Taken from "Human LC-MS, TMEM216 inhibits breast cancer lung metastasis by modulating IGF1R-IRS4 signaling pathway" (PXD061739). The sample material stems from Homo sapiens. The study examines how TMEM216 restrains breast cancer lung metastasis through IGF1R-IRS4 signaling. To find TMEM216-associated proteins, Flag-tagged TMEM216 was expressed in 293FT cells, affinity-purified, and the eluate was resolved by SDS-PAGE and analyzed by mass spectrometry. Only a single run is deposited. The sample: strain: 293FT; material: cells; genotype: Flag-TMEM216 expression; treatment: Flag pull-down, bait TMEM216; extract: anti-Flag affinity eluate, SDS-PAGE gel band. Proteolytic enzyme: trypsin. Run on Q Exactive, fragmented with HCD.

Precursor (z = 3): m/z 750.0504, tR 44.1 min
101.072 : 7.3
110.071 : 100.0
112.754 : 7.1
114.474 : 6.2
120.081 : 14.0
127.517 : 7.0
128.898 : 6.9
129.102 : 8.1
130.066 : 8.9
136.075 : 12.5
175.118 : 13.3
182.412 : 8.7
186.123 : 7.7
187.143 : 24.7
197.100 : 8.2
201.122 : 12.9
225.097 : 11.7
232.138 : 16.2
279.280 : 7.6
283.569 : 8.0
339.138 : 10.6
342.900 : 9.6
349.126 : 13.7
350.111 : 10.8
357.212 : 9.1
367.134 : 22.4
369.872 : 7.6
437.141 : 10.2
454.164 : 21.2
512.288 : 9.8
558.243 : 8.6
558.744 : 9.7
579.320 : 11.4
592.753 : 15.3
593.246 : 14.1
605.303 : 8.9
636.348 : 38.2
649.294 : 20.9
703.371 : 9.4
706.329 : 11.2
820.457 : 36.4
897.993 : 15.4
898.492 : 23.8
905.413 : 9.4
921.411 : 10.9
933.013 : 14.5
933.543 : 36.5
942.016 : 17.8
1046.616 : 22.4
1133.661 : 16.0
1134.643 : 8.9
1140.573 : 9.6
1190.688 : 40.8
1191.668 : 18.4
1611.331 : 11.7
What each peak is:
  101.072 immonium Q
  110.071 immonium H
  120.081 immonium F
  175.118 y1
  197.100 int. HS-28
  201.122 int. SL
  225.097 int. HS
  232.138 y2
  339.138 a3
  349.126 b3-18
  350.111 b3-17
  367.134 b3
  437.141 b4-17
  454.164 b4
  558.243 b10^2+
  558.744 b10^2+ 13C
  579.320 y5
  592.753 b11-18^2+
  593.246 b11-17^2+
  605.303 int. PEIQH
  636.348 y6
  649.294 b12-18^2+
  706.329 b13-17^2+
  820.457 y8
  897.993 y17^2+
  898.492 y17^2+ 13C
  921.411 b8
  933.543 y9
  1046.616 y10
  1133.661 y11
  1190.688 y12
Proposed peptide: DNHSPEIQHGSLLALGFTVGR (almost certain)
Molecular formula: C98H154N30O31; Monoisotopic mass: 2247.1396 Da; Precursor error: -4.6 ppm; Share of listed intensity explained: 71%; Backbone bonds with an ion: 12 of 20; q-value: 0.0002; Observed mass: 2247.129 Da; Order not fixed by the main ion series: D1-H3, P5-Q8, A14-L15, F17-V19